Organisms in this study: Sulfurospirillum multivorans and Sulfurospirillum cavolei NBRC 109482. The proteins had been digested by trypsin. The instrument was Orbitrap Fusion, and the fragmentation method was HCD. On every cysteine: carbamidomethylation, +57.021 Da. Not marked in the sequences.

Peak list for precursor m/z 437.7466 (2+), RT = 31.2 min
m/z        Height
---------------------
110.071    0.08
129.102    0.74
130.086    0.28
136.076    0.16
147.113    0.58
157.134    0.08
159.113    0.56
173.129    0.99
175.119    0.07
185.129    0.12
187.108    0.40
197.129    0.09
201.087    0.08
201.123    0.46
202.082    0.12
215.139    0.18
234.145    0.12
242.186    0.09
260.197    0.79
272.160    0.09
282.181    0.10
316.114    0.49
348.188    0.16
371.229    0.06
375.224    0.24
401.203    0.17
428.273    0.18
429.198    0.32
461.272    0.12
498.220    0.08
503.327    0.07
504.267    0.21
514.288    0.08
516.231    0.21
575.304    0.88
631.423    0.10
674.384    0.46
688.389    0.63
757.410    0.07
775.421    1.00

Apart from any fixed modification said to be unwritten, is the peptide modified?
No.

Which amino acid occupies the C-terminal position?
Lysine, written K.

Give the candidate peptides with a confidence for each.
VSIAEDIK
Confidence: very strong

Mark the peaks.
y1-18 = 129.102 | y1-17 = 130.086 | y1 = 147.113 | internal IA-28 = 157.134 | a2 = 159.113 | internal SI-28 = 173.129 | internal IA = 185.129 | b2 = 187.108 | internal AE = 201.087 | internal SI = 201.123 | y2-18 = 242.186 | y2 = 260.197 | internal SIA = 272.160 | b3-18 = 282.181 | internal AED = 316.114 | b4 = 371.229 | y3 = 375.224 | internal SIAE = 401.203 | internal IAED = 429.198 | y4 = 504.267 | y5 = 575.304 | y6 = 688.389 | y7-18 = 757.410 | y7 = 775.421

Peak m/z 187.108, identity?
m/z 187.108 is identified as b2, representing the first 2 residues (VS), charge 1+.

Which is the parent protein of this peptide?
Protein-export membrane protein SecG (CFH80_03345, A0A2D3WDB5, Sulfurospirillum cavolei), residues 78 to 85; number of other genes with the same peptide: 1.

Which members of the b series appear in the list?
b2 and b4.